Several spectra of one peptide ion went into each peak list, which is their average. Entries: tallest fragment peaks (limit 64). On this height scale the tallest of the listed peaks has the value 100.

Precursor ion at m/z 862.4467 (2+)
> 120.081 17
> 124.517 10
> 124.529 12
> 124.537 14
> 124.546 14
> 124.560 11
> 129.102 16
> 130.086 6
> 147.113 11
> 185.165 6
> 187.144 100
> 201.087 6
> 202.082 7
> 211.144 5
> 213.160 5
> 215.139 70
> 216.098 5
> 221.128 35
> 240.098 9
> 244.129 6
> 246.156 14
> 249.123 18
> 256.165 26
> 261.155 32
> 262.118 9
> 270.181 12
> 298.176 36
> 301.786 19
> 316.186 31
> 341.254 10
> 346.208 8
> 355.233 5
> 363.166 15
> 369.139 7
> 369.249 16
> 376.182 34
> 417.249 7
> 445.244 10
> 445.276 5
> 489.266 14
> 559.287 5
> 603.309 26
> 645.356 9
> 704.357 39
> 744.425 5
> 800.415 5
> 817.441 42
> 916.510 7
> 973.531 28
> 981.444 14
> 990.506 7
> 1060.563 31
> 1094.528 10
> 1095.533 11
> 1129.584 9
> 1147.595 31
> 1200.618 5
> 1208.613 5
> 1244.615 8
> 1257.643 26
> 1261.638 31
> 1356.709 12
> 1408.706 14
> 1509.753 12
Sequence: TLTFNSSGVLTNIDNK, 99%
Mods: none | Explained intensity: 72% | Backbone bonds with an ion: 14 of 15 | Protein: Outer membrane protein assembly factor BamE (bamE, P0A937) | Residues: 92-107 | Organism: Escherichia coli
Peaks accounted for: y1 (147.113); y2 (261.155); y3 (376.182); y4 (489.266); y5 (603.309); y6 (704.357); y7 (817.441); y8 (916.510); y9 (973.531); y10 (1060.563); y11 (1147.595); y12 (1261.638); y13 (1408.706); y14 (1509.753); b2 (215.139); b3 (316.186); y1-H2O (129.102); y1-NH3 (130.086); y2-NH3 (244.129); y7-NH3 (800.415); y11-H2O (1129.584); y12-NH3 (1244.615); b3-H2O (298.176); b4-H2O (445.244); b5-H2O (559.287); a2 (187.144); internal-VL-CO (185.165); internal-NS (202.082); internal-VL (213.160); internal-TN (216.098); internal-TF-CO (221.128); internal-TF (249.123); internal-FN (262.118); internal-GVL (270.181); internal-TFN (363.166); imm F (120.081)

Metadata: The biological source of the sample is Escherichia coli. Fragmentation used: HCD.